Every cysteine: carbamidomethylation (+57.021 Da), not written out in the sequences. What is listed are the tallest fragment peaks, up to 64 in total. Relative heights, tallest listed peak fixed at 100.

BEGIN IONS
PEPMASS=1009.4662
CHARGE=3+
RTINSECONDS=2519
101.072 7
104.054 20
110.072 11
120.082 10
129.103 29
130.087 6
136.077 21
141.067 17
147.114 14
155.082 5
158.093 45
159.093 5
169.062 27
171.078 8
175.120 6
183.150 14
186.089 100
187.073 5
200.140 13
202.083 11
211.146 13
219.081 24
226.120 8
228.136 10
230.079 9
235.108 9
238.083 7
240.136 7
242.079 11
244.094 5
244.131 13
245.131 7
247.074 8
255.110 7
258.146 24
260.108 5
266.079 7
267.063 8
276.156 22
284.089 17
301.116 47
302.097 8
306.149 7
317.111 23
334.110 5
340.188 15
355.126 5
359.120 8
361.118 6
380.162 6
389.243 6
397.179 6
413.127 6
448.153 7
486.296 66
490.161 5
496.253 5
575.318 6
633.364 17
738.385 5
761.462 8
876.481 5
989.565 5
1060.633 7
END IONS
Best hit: NADM[Oxidation]SNDMQDDAVHTAAYALDKFPLEK - 60%; else NADMSNDM[Oxidation]QDDAVHTAAYALDKFPLEK - 30%
Localization is not certain.
From protein: Dynein light chain (CLF_108369, G7YRK2)
Position in protein: 10-36
Precursor neutral mass: 3025.377 Da
Annotated peaks under the best match:
y1: 147.11
y2: 276.16
y3: 389.24
y4: 486.30
y5: 633.36
y6: 761.46
y7: 876.48
y8: 989.57
b2: 186.09
b3: 301.12
b4: 448.15
y1-H2O: 129.10
y1-NH3: 130.09
y2-H2O: 258.15
b2-NH3: 169.06
b3-NH3: 284.09
a2: 158.09
internal PL-CO: 183.15
internal AD: 187.07
internal SN: 202.08
internal PL: 211.15
internal DM-CO: 219.08
internal ND: 230.08
internal AY: 235.11
internal QD: 244.09
internal DK: 244.13
internal FP: 245.13
internal DM: 247.07
internal MQ: 260.11
internal AAY: 306.15
internal SND: 317.11
internal ADM[Oxidation]: 334.11
internal PLE: 340.19
internal QDD: 359.12
internal NDM: 361.12
internal DMQD: 490.16
imm(Q): 101.07
imm(M): 104.05
imm(H): 110.07
imm(F): 120.08
imm(Y): 136.08

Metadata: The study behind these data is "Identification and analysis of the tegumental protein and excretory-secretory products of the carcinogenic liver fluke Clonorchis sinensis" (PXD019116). Species in the dataset: Rattus norvegicus and Clonorchis sinensis. Recorded for this sample: time: adult stage. Proteolysis: trypsin. The mass spectrometer was LTQ Orbitrap Elite.